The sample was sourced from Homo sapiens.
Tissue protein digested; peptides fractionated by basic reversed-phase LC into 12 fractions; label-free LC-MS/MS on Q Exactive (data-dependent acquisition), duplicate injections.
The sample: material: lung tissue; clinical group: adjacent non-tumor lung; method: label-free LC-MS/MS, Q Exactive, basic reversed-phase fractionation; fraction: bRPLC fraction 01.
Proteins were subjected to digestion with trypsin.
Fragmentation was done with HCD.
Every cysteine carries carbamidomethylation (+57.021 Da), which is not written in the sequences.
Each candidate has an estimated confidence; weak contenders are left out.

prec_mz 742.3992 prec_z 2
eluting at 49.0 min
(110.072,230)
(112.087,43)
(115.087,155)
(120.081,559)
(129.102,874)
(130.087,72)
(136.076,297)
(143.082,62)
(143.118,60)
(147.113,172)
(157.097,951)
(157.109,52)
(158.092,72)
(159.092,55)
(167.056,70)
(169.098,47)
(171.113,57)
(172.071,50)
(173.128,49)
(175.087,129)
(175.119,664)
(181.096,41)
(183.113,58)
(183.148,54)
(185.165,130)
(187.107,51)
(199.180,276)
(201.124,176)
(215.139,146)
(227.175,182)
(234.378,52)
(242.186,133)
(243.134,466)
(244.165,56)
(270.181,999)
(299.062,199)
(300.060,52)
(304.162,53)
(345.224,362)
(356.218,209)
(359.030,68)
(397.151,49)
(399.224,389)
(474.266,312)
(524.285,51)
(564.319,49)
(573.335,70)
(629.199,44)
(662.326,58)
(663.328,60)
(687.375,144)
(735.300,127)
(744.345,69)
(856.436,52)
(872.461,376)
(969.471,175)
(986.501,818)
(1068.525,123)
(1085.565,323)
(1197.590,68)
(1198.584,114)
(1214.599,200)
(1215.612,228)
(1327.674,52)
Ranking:
#1 [+43.0058]-LIEVNGQNVEGLR - almost certain
PTMs: carbamylation on the N-terminus; Monoisotopic mass: 1482.7791 Da; Mass error: +3.2 ppm; Species: Homo sapiens; Stretches of unproven order: G6-Q7, G11-L12
Marked peaks:
* 175.119 = y1
* 345.224 = y3
* 474.266 = y4
* 573.335 = y5
* 687.375 = y6
* 872.461 = y8
* 986.501 = y9
* 1085.565 = y10
* 1214.599 = y11
* 157.097 = b1
* 270.181 = b2
* 399.224 = b3
* 157.109 = y1-H2O
* 158.092 = y1-NH3
* 969.471 = y9-NH3
* 1197.590 = y11-NH3
* 129.102 = a1
* 242.186 = a2
* 143.118 = int(GL-CO)
* 171.113 = int(GL)
* 172.071 = int(NG)
* 215.139 = int(IE-CO)
* 243.134 = int(IE)
* 112.087 = immonium R-NH3
* 1215.612 = y11+i